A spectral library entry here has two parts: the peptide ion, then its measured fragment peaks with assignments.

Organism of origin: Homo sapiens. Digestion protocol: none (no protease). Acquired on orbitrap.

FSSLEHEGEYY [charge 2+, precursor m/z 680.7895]
110.072 : 18 H immonium
119.050 : 5
120.081 : 60 F immonium
129.103 : 9
136.076 : 69 Y immonium
162.092 : 6
165.055 : 16
182.082 : 26 y_1+
197.165 : 3
207.113 : 21 a_2+
215.139 : 4
217.098 : 4 b_2-H2O+
223.156 : 6
235.111 : 9 b_2+
237.136 : 7
251.151 : 26
267.109 : 8
269.162 : 6
304.130 : 5 b_3-H2O+
313.151 : 4
331.164 : 5
345.146 : 12 y_2+
350.219 : 7
352.162 : 8
402.235 : 7
430.232 : 8
439.192 : 10
444.247 : 8
447.258 : 7
453.174 : 6 EHEG internal
465.245 : 11
498.294 : 3
515.323 : 6
524.282 : 4
539.292 : 5
543.316 : 9
549.281 : 8
552.279 : 13
563.294 : 7
567.290 : 25
581.306 : 35
582.214 : 4
593.306 : 4
596.268 : 4
634.366 : 6
635.354 : 11
652.379 : 100
662.364 : 37
662.837 : 5
683.307 : 4
701.330 : 4 b_6+
782.333 : 8
797.316 : 6 y_6+
830.371 : 7 b_7+
869.363 : 7
887.389 : 4 b_8+
945.392 : 6
988.440 : 6 a_9+
998.427 : 3 b_9-H2O+
1002.450 : 3
1016.433 : 20 b_9+
1126.475 : 7 y_9+
1179.505 : 5 b_10+
1213.508 : 6 y_10+
Confidence in the match: almost certain

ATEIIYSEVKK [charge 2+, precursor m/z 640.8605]
100.074 : 10
102.056 : 14 E immonium
110.072 : 5
127.087 : 6
129.103 : 20 y_1-H2O+
130.087 : 5 y_1-NH3+
136.076 : 10 Y immonium
145.097 : 20 a_2+
147.113 : 8 y_1+
155.082 : 33 b_2-H2O+
173.093 : 24 b_2+
173.128 : 5
182.082 : 3
197.129 : 7
199.181 : 4 II-CO internal
203.102 : 5 TE-CO internal
213.087 : 4 TE-H2O internal
215.140 : 13 EI-CO internal
227.177 : 4 II internal
231.098 : 13 TE internal
243.135 : 8 EI internal
256.130 : 3
257.198 : 3 y_2-H2O+
275.208 : 17 y_2+
284.125 : 61 b_3-H2O+
302.135 : 41 b_3+
316.152 : 4 SEV internal
344.183 : 6 TEI internal
362.136 : 4 YSE-H2O internal
374.277 : 11 y_3+
380.146 : 9 YSE internal
387.224 : 11 a_4+
397.210 : 6 b_4-H2O+
415.220 : 23 b_4+
433.756 : 3 y_7++
447.732 : 4
451.220 : 4
455.336 : 8
461.730 : 9
475.219 : 3
479.213 : 8 YSEV internal
490.297 : 5 y_8++
493.231 : 3 IYSE internal
503.320 : 4 y_4+
545.812 : 11 y_9-H2O++
554.817 : 4 y_9++
575.787 : 4
586.827 : 4
590.353 : 26 y_5+
592.297 : 5
606.816 : 4
619.308 : 18
619.641 : 11
622.847 : 6
631.848 : 3
735.388 : 4
753.416 : 83 y_6+
785.388 : 5
866.499 : 100 y_7+
922.456 : 3
979.585 : 48 y_8+
1090.607 : 6
1108.629 : 30 y_9+
1208.666 : 25
Confidence in the match: almost certain

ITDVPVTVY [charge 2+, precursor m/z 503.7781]
70.065 : 11 P immonium
72.082 : 95 V immonium
74.061 : 17 T immonium
84.045 : 11
86.097 : 94 L/I immonium
101.072 : 7
102.055 : 12
118.087 : 32
119.050 : 4
120.082 : 10
123.045 : 7
127.087 : 15
131.082 : 6
136.076 : 56 Y immonium
147.044 : 4
159.077 : 5
165.055 : 53
169.135 : 10
173.129 : 12 VT-CO internal
175.090 : 9
182.082 : 100 y_1+
183.113 : 23 VT-H2O internal
187.108 : 5
187.145 : 11 a_2+
197.129 : 15 b_2-H2O+
199.180 : 7
201.124 : 12 VT internal
213.012 : 11
215.140 : 24 b_2+
216.099 : 6
217.083 : 5 TD internal
227.176 : 4
229.119 : 44
243.135 : 9
247.130 : 5
280.166 : 47 PVT-H2O internal
281.151 : 13 y_2+
283.130 : 18
298.177 : 21 PVT internal
306.146 : 5
312.156 : 8 b_3-H2O+
316.151 : 6 TDV internal
329.183 : 4
330.170 : 25 b_3+
354.702 : 6
379.238 : 11
389.177 : 4
397.245 : 9 VPVT internal
401.241 : 13 a_4+
403.157 : 6
427.216 : 4
429.236 : 14 b_4+
469.866 : 11
487.878 : 9
526.289 : 13 b_5+
532.218 : 5
582.299 : 4
625.354 : 4 b_6+
627.340 : 5
629.280 : 5
635.254 : 6
662.276 : 4
708.392 : 7 b_7-H2O+
726.397 : 6
Confidence in the match: almost certain

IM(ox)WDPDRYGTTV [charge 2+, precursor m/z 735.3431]
118.087 : 2 y_1+
120.081 : 4
129.103 : 4
136.076 : 10 Y immonium
143.082 : 2
159.091 : 5 W immonium
165.055 : 2
169.087 : 2
169.134 : 8
171.076 : 2
173.129 : 2
175.108 : 2
180.102 : 77
182.082 : 3
185.093 : 3
187.145 : 2
188.104 : 2
197.130 : 8 b_2-CH4SO+
201.124 : 2 y_2-H2O+
215.140 : 2
216.099 : 2
219.135 : 10 y_2+
229.118 : 1
244.101 : 7
259.124 : 3
261.128 : 37 b_2+
270.124 : 2
302.114 : 2 WD internal
306.128 : 3 M(ox)W-CO internal
334.123 : 6 M(ox)W internal
352.163 : 2
369.190 : 2 PDR internal
449.150 : 6 M(ox)WD internal
468.284 : 2
498.237 : 3 b_4-CH4SO+
529.235 : 2
562.233 : 2 b_4+
565.336 : 7
647.299 : 3
654.307 : 2
664.807 : 5
682.814 : 2
690.322 : 2 PDRYGT internal
696.371 : 8 y_6+
703.348 : 2 precursor-CH4SO++
703.842 : 8
773.353 : 2
809.381 : 7
864.424 : 2
890.436 : 4 y_8-H2O+
908.450 : 100 y_8+
930.447 : 2
992.417 : 1
1023.481 : 15 y_9+
1111.484 : 3
1151.514 : 2
1187.524 : 2
1192.545 : 2
1208.521 : 1
1209.557 : 32 y_10+
1224.585 : 2
1252.535 : 2
1293.584 : 3
1357.611 : 2
Confidence in the match: almost certain

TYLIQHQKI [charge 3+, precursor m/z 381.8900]
84.041 : 13
84.082 : 24 K-NH3 immonium
86.097 : 100 L/I immonium
101.072 : 15 Q immonium
102.056 : 2
107.050 : 5
110.072 : 15 H immonium
120.081 : 13
129.103 : 32
131.118 : 3
132.102 : 7 y_1+
136.076 : 70 Y immonium
174.092 : 5
193.098 : 6
199.181 : 37 LI-CO internal
213.221 : 6
219.113 : 6
221.104 : 2
223.108 : 6
227.177 : 6 LI internal
237.124 : 91 a_2+
239.151 : 6
240.134 : 10
242.150 : 3 IQ internal
249.098 : 8
249.160 : 22 YL-CO internal
257.161 : 2 QK internal
260.197 : 6 y_2+
265.119 : 8 b_2+
277.155 : 11 YL internal
318.186 : 6
318.678 : 4 y_5-NH3++
327.190 : 3 y_5++
370.246 : 5 y_3-H2O+
371.231 : 6 y_3-NH3+
374.273 : 3
374.729 : 3
376.172 : 3
377.157 : 6
379.211 : 8 IQH internal
388.255 : 4 y_3+
394.174 : 4
440.275 : 12 y_7++
492.295 : 3 LIQH internal
495.221 : 7
504.268 : 3
505.252 : 6
507.268 : 5 IQHQ internal
522.283 : 5 QHQK internal
523.265 : 2
525.315 : 16 y_4+
531.243 : 23
540.293 : 3
618.336 : 5
619.323 : 2
620.349 : 5
635.364 : 14
636.350 : 16 y_5-NH3+
653.374 : 17 y_5+
749.438 : 3 y_6-NH3+
766.458 : 36 y_6+
879.534 : 3
1029.608 : 11
1142.692 : 13
Confidence in the match: almost certain

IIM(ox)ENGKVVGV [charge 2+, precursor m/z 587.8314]
84.081 : 15 K-NH3 immonium
86.097 : 100 L/I immonium
104.054 : 16 M immonium
118.087 : 16 y_1+
120.081 : 6
129.103 : 39
136.076 : 10
157.098 : 12 y_2-H2O+
165.055 : 5
169.134 : 5
175.108 : 36 y_2+
180.102 : 12
182.081 : 9
186.124 : 5 GK internal
199.181 : 81 a_2+
205.118 : 6
213.852 : 7
227.176 : 28 b_2+
233.132 : 5 IM(ox)-CO internal
249.091 : 6 M(ox)E-CO internal
261.127 : 7 IM(ox) internal
274.177 : 8 y_3+
277.086 : 10 M(ox)E internal
283.131 : 10
300.166 : 4 NGK internal
374.213 : 11 b_3+
391.127 : 5 M(ox)EN internal
393.197 : 7 b_7-NH3++
394.169 : 4
399.235 : 8 NGKV internal
429.216 : 5
442.745 : 9 y_9-CH4SO++
448.152 : 4 M(ox)ENG internal
474.748 : 5 y_9++
498.302 : 7
510.269 : 7
522.273 : 5 y_10-H2O++
528.279 : 6
531.277 : 15
558.363 : 5 y_6+
559.216 : 5
576.247 : 9
609.334 : 5
611.310 : 11
627.341 : 8
647.317 : 6
657.299 : 8 b_6-NH3+
672.402 : 10 y_7+
675.315 : 19
697.376 : 5
710.382 : 11
774.381 : 17
783.435 : 5 y_8-H2O+
801.454 : 13 y_8+
802.411 : 5 b_7+
837.480 : 7 b_8-CH4SO+
883.473 : 5 b_8-H2O+
884.484 : 14 y_9-CH4SO+
887.467 : 6
901.483 : 14 b_8+
912.465 : 9
948.490 : 27 y_9+
1000.551 : 5 b_9+
1109.651 : 6
Confidence in the match: almost certain